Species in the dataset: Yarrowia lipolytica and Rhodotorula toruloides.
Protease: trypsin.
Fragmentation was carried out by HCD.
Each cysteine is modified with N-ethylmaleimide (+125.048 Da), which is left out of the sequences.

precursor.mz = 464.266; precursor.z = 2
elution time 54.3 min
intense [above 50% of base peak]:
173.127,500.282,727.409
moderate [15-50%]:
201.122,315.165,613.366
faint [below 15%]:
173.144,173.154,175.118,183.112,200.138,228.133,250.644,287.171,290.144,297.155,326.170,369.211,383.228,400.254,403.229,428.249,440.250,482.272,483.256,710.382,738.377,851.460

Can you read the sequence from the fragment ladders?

The neutral mass is 926.517 Da for the 2+ precursor at m/z 464.266.

y ions read from the C-terminal end; the starting point is water plus a proton (19.018):
y1 175.118: +156.100 = R
y2 290.144: +115.026 = D
y3 403.229: +113.085 = L/I
y4 500.282: +97.053 = P
y5 613.366: +113.084 = L/I
y6 727.409: +114.043 = N
From the end of the y ladder to the whole peptide (MH+): 200.12 = a gap that fits L/I + S, or T + V (order open)

Beginning at a proton (1.007), read the b ions from the N-terminus:
b2 201.122: +200.115 = a gap that fits L/I + S, or T + V (order open)
b3 315.165: +114.043 = N
b4 428.249: +113.084 = L/I

Result: [200.115]NLPLDR, incomplete where a mass is shown. L = Leu or Ile.

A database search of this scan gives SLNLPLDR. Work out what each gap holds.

SL accounts for the 200.115 gap (calc. 200.116).
Calculated mass 926.519 Da; observed 926.517 Da.

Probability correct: 0.99
Ion assignments: 173.13 = a2+, 175.12 = y1+, 183.11 = b2-H2O+, 200.14 = internal-LN-CO, 201.12 = b2+, 228.13 = internal-LN, 250.64 = y4++, 287.17 = a3+, 290.14 = y2+, 297.16 = b3-H2O+, 315.17 = b3+, 326.17 = internal-PLD, 400.25 = a4+, 403.23 = y3+, 428.25 = b4+, 482.27 = y4-H2O+, 483.26 = y4-NH3+, 500.28 = y4+, 613.37 = y5+, 710.38 = y6-NH3+, 727.41 = y6+